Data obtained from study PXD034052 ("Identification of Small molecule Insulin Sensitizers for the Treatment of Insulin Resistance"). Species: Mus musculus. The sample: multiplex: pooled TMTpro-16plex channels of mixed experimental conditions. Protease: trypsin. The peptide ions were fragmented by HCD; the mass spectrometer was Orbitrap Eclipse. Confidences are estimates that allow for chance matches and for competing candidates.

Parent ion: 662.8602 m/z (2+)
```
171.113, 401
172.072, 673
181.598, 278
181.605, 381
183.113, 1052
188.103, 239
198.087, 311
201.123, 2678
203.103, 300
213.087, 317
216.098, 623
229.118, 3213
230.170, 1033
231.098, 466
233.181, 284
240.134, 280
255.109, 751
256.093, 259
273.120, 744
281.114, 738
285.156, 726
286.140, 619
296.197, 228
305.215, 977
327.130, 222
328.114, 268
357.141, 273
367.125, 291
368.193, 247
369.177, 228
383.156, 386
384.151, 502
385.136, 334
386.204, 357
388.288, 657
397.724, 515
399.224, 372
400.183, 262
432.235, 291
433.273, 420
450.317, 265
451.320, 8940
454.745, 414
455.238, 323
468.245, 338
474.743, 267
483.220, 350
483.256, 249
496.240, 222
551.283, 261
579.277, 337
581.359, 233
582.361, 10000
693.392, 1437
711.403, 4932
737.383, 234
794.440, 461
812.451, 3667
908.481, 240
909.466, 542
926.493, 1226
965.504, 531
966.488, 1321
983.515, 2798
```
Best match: LDIGNTEMK(tmtpro) (prob. 99%)
Mods: a TMTpro tag on K9
Chemical formula: C50[13C]7H98N12[15N]2O19S
Theoretical neutral mass: 1323.7029 Da
Matched intensity: 83%
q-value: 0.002
Taxon: Mus musculus
Neutral mass: 1323.706 Da
Order taken from the database: L1-D2
What each peak is:
y(2)+ 582.36
y(1)+ 451.32
y(3)+ 711.40
y(4)+ 812.45
b(2)+ 229.12
y(6)+ 983.52
a(2)+ 201.12
y(3)-H2O+ 693.39
y(6)-NH3+ 966.49
y(5)+ 926.49
whole tag 305.22
internal GNT-H2O 255.11
internal GNT 273.12
internal IGN 285.16
internal GN 172.07
internal NT 216.10
internal DIG 286.14
y(5)-NH3+ 909.47
y(6)-H2O+ 965.50
y(4)-H2O++ 397.72
internal TE 231.10
y(4)-H2O+ 794.44
y(5)-H2O++ 454.75
internal IG 171.11
b(4)+ 399.22
internal IGNT 386.20
y(5)-NH3++ 455.24
internal TE-H2O 213.09
internal NT-H2O 198.09
internal TE-CO 203.10
internal DIGN 400.18
y(6)-H2O++ 483.26
y(5)-H2O+ 908.48
internal NT-CO 188.10
b(5)-NH3+ 496.24